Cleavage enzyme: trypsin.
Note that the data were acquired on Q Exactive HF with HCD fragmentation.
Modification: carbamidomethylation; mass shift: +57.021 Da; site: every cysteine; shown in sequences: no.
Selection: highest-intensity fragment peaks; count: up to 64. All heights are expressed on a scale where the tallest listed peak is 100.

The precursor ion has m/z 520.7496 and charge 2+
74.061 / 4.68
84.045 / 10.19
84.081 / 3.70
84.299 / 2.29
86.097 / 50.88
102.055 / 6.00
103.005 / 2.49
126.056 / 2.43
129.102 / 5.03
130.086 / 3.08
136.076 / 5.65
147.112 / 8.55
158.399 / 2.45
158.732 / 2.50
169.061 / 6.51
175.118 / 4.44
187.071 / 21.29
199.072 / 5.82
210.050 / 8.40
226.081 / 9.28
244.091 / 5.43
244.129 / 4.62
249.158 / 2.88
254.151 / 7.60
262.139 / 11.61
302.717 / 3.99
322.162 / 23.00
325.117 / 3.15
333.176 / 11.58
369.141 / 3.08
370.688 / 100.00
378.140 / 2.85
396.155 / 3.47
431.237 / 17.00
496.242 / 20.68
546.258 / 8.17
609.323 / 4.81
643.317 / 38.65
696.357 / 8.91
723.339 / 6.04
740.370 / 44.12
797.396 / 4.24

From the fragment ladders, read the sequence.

The 2+ precursor at m/z 520.7496 corresponds to a neutral mass of 1039.485 Da.

y series, read from the C-terminus, starting from water plus a proton (19.018):
y1 147.112: +128.094 = K
y2 262.139: +115.027 = D
y3 333.176: +71.037 = A
y4 496.242: +163.066 = Y
y5 609.323: +113.081 = L/I
y6 696.357: +87.034 = S
y7 797.396: +101.039 = T
Intact peptide (MH+) less the final y ion: 243.10 = a mass that would fit D + Q, or E + N, or G + W

The steps fix (243.10 Da)TSLYADK, where a mass stands for residues that they leave open. I and L are not distinguished.

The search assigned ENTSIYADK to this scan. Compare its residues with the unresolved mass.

Gap 243.10 -> EN (243.086)
Calculated mass 1039.482 Da; observed 1039.485 Da.

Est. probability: 0.99
Matched peaks: 74.06 [imm. T], 84.05 [imm. E-H2O], 84.08 [imm. K-NH3], 86.10 [imm. L/I], 102.06 [a1+], 129.10 [y1-H2O+], 130.09 [y1-NH3+], 136.08 [imm. Y], 147.11 [y1+], 226.08 [b2-H2O+], 244.09 [b2+], 244.13 [y2-H2O+], 262.14 [y2+], 333.18 [y3+], 496.24 [y4+], 609.32 [y5+], 696.36 [y6+], 797.40 [y7+]
Probably co-isolated: EGIPPDQQR [z=2] - 175.12 [y1+], 187.07 [b2+], 431.24 [y3+], 546.26 [y4+], 643.32 [y5+], 740.37 [y6+]